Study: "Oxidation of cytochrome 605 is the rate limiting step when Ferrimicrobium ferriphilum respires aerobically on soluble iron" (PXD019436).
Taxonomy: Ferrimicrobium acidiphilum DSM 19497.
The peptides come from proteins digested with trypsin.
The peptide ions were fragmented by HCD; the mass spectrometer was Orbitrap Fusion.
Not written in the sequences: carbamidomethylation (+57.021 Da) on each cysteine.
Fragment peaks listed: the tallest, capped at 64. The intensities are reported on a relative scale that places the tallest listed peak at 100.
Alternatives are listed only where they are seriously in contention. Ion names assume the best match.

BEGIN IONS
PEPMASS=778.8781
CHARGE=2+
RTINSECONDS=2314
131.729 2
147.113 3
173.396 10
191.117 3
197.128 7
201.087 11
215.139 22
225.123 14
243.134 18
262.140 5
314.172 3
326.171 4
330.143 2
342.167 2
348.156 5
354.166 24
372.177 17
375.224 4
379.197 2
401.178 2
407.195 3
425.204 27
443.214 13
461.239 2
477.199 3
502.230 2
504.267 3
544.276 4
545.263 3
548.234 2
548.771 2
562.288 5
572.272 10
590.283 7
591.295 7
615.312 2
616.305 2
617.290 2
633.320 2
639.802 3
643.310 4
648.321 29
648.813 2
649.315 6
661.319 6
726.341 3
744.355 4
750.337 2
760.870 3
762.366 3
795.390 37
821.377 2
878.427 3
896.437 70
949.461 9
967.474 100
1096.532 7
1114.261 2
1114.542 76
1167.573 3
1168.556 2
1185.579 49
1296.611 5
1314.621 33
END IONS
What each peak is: y1 +K at 147.11; y2 +D at 262.14; y3 +L at 375.22; y4 +E at 504.27; y5 +S at 591.30; y6 +G at 648.32; y7 +F at 795.39; y8 +T at 896.44; y9 +A at 967.47; y10 +F at 1114.54; y11 +A at 1185.58; y12 +E at 1314.62; b2 +EL at 243.13; b3 +E at 372.18; b4 +A at 443.21; b5 +F at 590.28; b6 +A at 661.32; b7 +T at 762.37; y8-18 at 878.43; y9-18 at 949.46; y10-18 at 1096.53; y10-18^2+ at 548.77; y11-18 at 1167.57; y11-17 at 1168.56; y12-18 at 1296.61; y12-18^2+ at 648.81; b2-18 at 225.12; b3-18 at 354.17; b4-18 at 425.20; b5-18 at 572.27; b6-18 at 643.31; b7-18 at 744.36; a2 at 215.14; a5 at 562.29; a6 at 633.32; EA internal at 201.09; LEA internal at 314.17; EAF-18 internal at 330.14; EAF internal at 348.16; LEAF internal at 461.24
Interpretation: ELEAFATFGSELDK
Posterior probability: 99%
Lower-ranked matches: nothing close
Calculated mass: 1555.7406 Da; Protein: ATP synthase subunit alpha (atpA, A0A0D8FX63); Precursor neutral mass: 1555.742 Da